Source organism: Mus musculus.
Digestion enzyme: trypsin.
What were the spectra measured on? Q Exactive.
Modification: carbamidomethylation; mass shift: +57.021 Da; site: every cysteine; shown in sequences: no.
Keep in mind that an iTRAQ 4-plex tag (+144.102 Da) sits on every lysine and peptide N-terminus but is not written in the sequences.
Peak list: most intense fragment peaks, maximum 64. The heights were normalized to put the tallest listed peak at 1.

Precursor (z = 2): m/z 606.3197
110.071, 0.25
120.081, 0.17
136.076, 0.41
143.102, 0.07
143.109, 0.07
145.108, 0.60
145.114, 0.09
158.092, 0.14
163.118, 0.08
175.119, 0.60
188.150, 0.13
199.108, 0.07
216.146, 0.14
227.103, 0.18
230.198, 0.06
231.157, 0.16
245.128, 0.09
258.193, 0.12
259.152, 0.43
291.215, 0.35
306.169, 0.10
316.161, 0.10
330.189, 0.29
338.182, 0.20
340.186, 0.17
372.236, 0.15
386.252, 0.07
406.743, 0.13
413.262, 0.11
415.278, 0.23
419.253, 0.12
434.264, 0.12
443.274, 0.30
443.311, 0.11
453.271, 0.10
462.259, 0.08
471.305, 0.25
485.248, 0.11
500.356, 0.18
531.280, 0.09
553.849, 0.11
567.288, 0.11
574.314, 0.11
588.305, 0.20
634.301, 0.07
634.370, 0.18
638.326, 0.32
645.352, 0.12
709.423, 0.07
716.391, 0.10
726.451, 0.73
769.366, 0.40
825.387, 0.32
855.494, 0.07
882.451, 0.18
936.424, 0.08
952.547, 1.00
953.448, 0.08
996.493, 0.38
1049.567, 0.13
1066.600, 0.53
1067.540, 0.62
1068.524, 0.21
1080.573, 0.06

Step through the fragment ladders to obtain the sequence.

Given a precursor m/z of 606.3197 and a charge of 2+, the neutral mass equals 1210.625 Da.

y series from the C-terminal end, starting value H2O + H+ (19.018):
y1 175.119: +156.101 = R
y? 567.288: +392.169 = an open gap
y? 638.326: +71.038 = A
y? 769.366: +131.040 = M
y? 882.451: +113.085 = L/I
y? 996.493: +114.042 = N
How far from the last y ion to MH+? 215.14 = A with the terminal +144.10

From a start of one proton (1.007), the b ions read from the N-terminal end:
b1 216.146: +215.139 = A with the terminal +144.10
b2 330.189: +114.043 = N
b3 443.274: +113.085 = L/I
b4 574.314: +131.040 = M
b5 645.352: +71.038 = A
b6 716.391: +71.039 = A

From b 716.391, y 175.119 and the neutral mass: 321.13 = an open gap

That gives ANLMAA<321.13>R; these steps do not settle the rest. Leu and Ile weigh the same, so both are written L.

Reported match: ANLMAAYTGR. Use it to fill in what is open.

Gap 321.13 -> YTG (321.132)
The whole peptide comes to 1210.625 Da, against 1210.625 measured.

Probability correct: 0.99
Annotation: 175.119 (y1 +R), 567.288 (y5), 638.326 (y6 +A), 769.366 (y7 +M), 882.451 (y8 +L), 996.493 (y9 +N), 216.146 (b1 +A), 330.189 (b2 +N), 443.274 (b3 +L), 574.314 (b4 +M), 645.352 (b5 +A), 716.391 (b6 +A), 158.092 (y1-NH3), 316.161 (y3-NH3), 188.150 (a1), 415.278 (a3), 136.076 (immonium Y), 145.108 (cleaved tag)